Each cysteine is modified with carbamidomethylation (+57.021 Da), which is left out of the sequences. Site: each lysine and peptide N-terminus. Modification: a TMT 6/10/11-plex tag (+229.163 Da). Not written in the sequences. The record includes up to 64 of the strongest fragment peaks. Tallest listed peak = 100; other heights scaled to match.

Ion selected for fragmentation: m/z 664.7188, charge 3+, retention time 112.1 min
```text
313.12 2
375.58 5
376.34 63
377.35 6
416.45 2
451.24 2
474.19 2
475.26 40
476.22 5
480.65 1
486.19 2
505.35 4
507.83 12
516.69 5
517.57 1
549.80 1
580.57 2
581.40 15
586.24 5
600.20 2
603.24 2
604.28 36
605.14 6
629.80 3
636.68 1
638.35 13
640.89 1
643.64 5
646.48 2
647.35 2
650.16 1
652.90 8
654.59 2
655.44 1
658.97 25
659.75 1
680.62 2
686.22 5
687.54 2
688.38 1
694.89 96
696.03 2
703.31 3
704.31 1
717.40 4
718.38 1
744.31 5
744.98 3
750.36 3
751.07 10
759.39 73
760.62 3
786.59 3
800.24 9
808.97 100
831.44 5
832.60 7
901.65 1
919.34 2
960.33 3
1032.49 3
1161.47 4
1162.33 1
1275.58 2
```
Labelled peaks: 376.34 (y1), 475.26 (y2), 717.40 (y4), 831.44 (y5), 703.31 (b5), 919.34 (b7), 1032.49 (b8), 516.69 (b8++), 1161.47 (b9), 581.40 (b9++), 1275.58 (b10), 638.35 (b10++), 808.97 (b13++), 507.83 (b8-H2O++), 505.35 (a3), 604.28 (y3 or b4), 694.89 (y10++ or b11++), 759.39 (b12++ or y12++), 800.24 (b13-H2O++ or b13-NH3++), 658.97 (precursor-H2O+++), 377.35 (y1 M+1), 704.31 (b5 M+1), 718.38 (y4 M+1), 1162.33 (b9 M+1)
Top candidate: VFGAVESLENLEVK, 0.99
Error: +0.0 ppm
Neutral mass: 1991.135 Da
Order not shown by the fragments: V1-V5, E6-S7, L11-E12

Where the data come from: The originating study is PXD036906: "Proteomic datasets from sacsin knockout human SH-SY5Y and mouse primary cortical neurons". Sample species: Mus musculus. Peptides were generated by digestion with trypsin. Fragmentation by CID. MS2 resolution: low (0.5 m/z tolerance).